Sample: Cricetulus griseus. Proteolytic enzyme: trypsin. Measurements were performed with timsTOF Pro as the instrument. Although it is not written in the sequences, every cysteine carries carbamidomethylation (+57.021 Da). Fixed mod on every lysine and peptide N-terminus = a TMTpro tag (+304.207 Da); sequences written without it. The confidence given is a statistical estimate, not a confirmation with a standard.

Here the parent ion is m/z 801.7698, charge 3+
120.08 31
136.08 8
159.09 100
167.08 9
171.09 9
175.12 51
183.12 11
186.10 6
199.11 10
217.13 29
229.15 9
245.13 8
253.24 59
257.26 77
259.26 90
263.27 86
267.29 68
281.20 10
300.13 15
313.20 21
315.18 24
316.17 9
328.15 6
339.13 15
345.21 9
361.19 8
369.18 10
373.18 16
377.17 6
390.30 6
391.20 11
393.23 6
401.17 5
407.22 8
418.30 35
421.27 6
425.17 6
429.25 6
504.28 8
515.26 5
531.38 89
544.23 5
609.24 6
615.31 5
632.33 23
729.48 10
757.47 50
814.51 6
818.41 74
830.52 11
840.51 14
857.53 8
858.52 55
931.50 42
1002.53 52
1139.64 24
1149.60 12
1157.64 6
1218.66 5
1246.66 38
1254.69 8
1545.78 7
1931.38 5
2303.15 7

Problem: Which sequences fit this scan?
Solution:
1. LLPETPSDPFAIWQITDR | 99%

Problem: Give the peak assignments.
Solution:
120.08 → F immonium
159.09 → W immonium
175.12 → y1
199.11 → internal TP
217.13 → internal PF-CO
245.13 → internal PF
328.15 → internal PET
373.18 → y3-H2O
390.30 → a1
391.20 → y3
418.30 → b1
429.25 → internal PFAI
504.28 → y4
531.38 → b2
615.31 → y5-NH3
632.33 → y5
729.48 → a4
757.47 → b4
818.41 → y6
840.51 → b5-H2O
858.52 → b5
931.50 → y7
1002.53 → y8
1139.64 → b8-H2O
1149.60 → y9
1157.64 → b8
1246.66 → y10
1254.69 → b9
1545.78 → y13

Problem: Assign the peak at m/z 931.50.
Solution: The peak at m/z 931.50 belongs to y7, i.e. the last 7 residues (IWQITDR), charge 1+.

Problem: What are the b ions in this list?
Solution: b1, b2, b4, b5, b8 and b9.

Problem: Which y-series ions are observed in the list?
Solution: y1, y3, y4, y5, y6, y7, y8, y9, y10 and y13.